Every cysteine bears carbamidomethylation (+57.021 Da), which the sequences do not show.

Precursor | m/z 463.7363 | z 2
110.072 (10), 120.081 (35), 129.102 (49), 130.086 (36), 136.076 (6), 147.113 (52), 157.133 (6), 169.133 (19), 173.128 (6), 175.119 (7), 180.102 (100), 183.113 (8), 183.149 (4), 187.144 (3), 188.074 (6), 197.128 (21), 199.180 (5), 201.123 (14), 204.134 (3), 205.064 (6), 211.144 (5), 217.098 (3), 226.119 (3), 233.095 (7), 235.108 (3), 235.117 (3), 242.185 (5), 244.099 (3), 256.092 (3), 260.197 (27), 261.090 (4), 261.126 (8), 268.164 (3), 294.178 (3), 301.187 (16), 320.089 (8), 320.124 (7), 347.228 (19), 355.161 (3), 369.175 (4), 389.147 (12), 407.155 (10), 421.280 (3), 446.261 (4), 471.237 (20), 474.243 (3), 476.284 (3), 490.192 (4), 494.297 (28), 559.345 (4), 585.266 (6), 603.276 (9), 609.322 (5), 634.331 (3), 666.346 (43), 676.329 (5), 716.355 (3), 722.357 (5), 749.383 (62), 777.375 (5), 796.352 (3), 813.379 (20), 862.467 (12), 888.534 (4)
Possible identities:
* LM[+15.9949]GDFSLK 0.99
Modifications: oxidation on M2
Chemical formula: C41H67N9O13S
Mass error: +0.2 ppm
Bonds covered: 7 of 7
Order taken from the database: none
What each peak is: 120.08 F immonium | 129.10 y1-18 | 130.09 y1-17 | 147.11 y1 | 197.13 b2-64 | 242.19 y2-18 | 260.20 y2 | 261.13 b2 | 320.09 internal-M[+15.9949]GD | 320.12 internal-GDF | 347.23 y3 | 369.18 b4-64 | 407.16 internal-GDFS | 476.28 y4-18 | 494.30 y4 | 603.28 b6-64 | 609.32 y5 | 666.35 y6 | 749.38 y7-64 | 796.35 y7-17 | 813.38 y7

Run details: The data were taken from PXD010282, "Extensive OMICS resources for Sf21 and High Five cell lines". Species listed for the study: Spodoptera frugiperda and Trichoplusia ni. The proteins had been digested by trypsin. The software merged each recognised isotope cluster into one peak at charge 1.